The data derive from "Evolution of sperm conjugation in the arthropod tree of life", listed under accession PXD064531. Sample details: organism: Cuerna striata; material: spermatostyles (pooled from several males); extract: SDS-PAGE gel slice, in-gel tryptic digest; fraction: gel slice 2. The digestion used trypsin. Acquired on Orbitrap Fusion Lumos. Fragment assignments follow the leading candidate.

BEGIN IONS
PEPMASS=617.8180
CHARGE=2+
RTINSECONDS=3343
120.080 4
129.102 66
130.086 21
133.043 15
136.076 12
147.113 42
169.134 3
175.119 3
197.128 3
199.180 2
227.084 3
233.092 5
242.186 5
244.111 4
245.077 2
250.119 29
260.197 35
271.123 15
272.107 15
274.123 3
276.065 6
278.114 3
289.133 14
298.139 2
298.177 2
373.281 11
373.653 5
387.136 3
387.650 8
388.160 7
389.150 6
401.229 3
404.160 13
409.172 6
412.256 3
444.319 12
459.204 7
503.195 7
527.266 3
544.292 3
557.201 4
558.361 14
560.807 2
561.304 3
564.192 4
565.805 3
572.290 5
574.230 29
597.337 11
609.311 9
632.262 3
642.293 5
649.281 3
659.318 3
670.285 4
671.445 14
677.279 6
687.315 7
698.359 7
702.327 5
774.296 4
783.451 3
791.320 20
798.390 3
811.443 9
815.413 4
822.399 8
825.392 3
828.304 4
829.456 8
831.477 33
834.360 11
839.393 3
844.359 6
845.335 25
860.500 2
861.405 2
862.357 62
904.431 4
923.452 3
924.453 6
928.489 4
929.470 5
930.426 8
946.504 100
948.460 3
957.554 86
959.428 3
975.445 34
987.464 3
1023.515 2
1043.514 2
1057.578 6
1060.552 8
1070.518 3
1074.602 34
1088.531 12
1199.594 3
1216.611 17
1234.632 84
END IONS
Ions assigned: 946.504 = y8, 1234.632 = parent, 129.102 = y1-H2O, 862.357 = b7, 147.113 = y1, 260.197 = y2, 975.445 = b8, 1074.602 = y9, 831.477 = y7, 845.335 = b7-NH3, 130.086 = y1-NH3, 791.320 = b6, 272.107 = b2-NH3, 271.123 = b2-H2O, 133.043 = a1, 558.361 = y5, 671.445 = y6, 289.133 = b2, 404.160 = b3, 444.319 = y4, 1088.531 = b9, 373.281 = y3, 834.360 = a7, 609.311 = parent-NH3^2, 387.650 = b6-NH3^2, 459.204 = internal C(cam)LNA, 503.195 = internal DC(cam)LN, 1057.578 = y9-NH3, 677.279 = b5, 276.065 = internal DC(cam), 389.150 = internal DC(cam)L, 929.470 = y8-NH3, 242.186 = y2-H2O, 928.489 = y8-H2O, 564.192 = b4, 774.296 = b6-NH3, 412.256 = internal LNAL, 387.136 = b3-NH3, 649.281 = a5, 1070.518 = b9-H2O, 274.123 = internal C(cam)L
Matches:
- C(cam)KDC(cam)LNALLK, probability 99%
Monoisotopic mass: 1233.6210 Da | Intensity explained: 67% | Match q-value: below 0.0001 | Order taken from the database: none